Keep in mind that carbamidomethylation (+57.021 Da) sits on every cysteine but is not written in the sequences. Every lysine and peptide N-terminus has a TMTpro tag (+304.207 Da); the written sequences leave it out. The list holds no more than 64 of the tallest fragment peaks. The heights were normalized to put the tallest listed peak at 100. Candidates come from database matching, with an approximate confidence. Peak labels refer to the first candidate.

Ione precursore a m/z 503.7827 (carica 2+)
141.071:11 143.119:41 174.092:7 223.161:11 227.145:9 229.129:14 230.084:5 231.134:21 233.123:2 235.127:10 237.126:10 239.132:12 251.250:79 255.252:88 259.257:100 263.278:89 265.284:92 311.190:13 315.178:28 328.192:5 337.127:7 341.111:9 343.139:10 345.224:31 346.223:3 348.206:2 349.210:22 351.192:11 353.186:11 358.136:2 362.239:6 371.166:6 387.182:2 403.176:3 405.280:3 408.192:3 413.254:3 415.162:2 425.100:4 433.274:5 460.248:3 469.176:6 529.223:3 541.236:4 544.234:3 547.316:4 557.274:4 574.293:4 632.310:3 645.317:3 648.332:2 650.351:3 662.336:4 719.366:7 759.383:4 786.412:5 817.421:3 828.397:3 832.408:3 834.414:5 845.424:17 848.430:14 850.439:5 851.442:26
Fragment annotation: 345.224 y_3 +GIR | 460.248 y_4 +D | 574.293 y_5 +N | 362.239 b_1 +G | 433.274 b_2 +A | 547.316 b_3 +N | 662.336 b_4 +D | 719.366 b_5 +G | 328.192 y_3-NH3 | 557.274 y_5-NH3 | 645.317 b_4-NH3 | 405.280 a_2
Shortlist:
  GANDGIR (confidence 0.90)
Chemical formula: C35[13C]7H72N12[15N]2O14; Intensity explained: 9%; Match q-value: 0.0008; Residues the ladder does not order: I6-R7

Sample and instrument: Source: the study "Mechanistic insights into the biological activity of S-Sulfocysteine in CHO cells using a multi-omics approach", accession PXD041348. This sample is of Cricetulus griseus origin. Recorded for this sample: run type: fraction series; strain: CHO-K1 GS; material: cells; extract: tryptic peptides, high pH reversed-phase fraction; fraction: fraction 1. Proteolysis: trypsin. The instrument was timsTOF Pro.